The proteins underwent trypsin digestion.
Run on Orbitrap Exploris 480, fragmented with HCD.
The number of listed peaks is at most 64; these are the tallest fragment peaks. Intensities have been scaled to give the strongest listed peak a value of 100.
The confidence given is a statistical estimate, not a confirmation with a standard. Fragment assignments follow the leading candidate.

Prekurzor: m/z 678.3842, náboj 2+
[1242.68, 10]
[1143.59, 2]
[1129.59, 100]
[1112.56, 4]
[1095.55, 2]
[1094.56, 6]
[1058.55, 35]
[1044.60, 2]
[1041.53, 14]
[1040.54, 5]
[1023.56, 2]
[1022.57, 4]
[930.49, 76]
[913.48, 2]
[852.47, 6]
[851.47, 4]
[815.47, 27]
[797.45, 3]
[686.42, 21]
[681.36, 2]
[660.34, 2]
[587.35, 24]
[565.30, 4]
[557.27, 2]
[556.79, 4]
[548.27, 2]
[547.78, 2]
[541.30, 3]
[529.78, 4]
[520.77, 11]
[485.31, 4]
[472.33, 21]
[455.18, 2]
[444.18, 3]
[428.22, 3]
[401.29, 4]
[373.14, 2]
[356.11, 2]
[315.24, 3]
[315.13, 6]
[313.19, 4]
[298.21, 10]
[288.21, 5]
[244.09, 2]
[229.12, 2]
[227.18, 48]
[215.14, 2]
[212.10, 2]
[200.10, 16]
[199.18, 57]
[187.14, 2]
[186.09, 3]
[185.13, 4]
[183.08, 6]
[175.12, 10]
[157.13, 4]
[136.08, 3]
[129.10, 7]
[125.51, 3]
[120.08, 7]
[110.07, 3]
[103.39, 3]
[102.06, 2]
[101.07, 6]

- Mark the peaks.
  175.12 y_1 +R | 288.21 y_2 +L | 401.29 y_3 +L | 472.33 y_4 +A | 587.35 y_5 +D | 686.42 y_6 +V | 815.47 y_7 +E | 930.49 y_8 +D | 1058.55 y_9 +Q | 529.78 y_9++ | 1129.59 y_10 +A | 565.30 y_10++ | 1242.68 y_11 +L | 227.18 b_2 +IL | 298.21 b_3 +A | 541.30 b_5 +QD | 797.45 y_7-H2O | 913.48 y_8-NH3 | 1040.54 y_9-H2O | 1041.53 y_9-NH3 | 520.77 y_9-H2O++ | 1112.56 y_10-NH3 | 556.79 y_10-NH3++ | 199.18 a_2 | 157.13 internal LA-CO | 185.13 internal LA | 200.10 internal AQ | 229.12 internal EV | 244.09 internal QD | 315.13 internal AQD | 428.22 internal LAQD | 444.18 internal AQDE | 101.07 Q immonium | 102.06 E immonium

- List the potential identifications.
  {"ILAQDEVDALLR": "99%"}